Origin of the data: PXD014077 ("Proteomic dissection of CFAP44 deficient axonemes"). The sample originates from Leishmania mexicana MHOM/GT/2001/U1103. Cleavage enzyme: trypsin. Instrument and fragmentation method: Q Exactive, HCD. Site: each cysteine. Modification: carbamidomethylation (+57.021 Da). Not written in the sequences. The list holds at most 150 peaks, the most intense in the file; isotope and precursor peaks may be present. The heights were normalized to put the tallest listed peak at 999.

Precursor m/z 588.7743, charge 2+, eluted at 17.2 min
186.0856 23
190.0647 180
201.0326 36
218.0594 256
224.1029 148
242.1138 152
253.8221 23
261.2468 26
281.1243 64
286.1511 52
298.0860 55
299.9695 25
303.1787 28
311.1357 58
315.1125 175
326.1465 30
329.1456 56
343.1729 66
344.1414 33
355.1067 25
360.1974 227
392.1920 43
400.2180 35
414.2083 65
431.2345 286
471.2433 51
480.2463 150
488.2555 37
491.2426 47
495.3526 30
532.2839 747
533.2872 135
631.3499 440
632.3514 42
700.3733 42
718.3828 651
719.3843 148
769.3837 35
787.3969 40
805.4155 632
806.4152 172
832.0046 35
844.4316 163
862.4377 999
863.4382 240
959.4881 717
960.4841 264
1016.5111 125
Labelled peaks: y2+ = 303.1787, y3+ = 360.1974, y4+ = 431.2345, y5+ = 532.2839, y6+ = 631.3499, y7+ = 718.3828, y8+ = 805.4155, y9+ = 862.4377, y10+ = 959.4881, y10++ = 480.2463, y11+ = 1016.5111, b2+ = 218.0594, b3+ = 315.1125, y2-NH3+ = 286.1511, y3-NH3+ = 343.1729, y4-NH3+ = 414.2083, y7-H2O+ = 700.3733, y8-H2O+ = 787.3969, y9-H2O+ = 844.4316, y10-H2O++ = 471.2433, a2+ = 190.0647, int. GQ = 186.0856, int. PGS-H2O = 224.1029, int. PGS = 242.1138, int. PGSS = 329.1456, y5+ iso1 = 533.2872, y6+ iso1 = 632.3514, y7+ iso1 = 719.3843, y8+ iso1 = 806.4152, y9+ iso1 = 863.4382, y10+ iso1 = 960.4841
Putative peptide: CGPGSSVTAGQR
Estimated probability: 99%
PTMs: only the fixed ones | Molecular formula: C45H77N17O18S | Backbone bonds with an ion: 10 of 11 | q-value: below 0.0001 | Neutral mass: 1175.534 Da | Residues whose order the peaks leave open: Q11-R12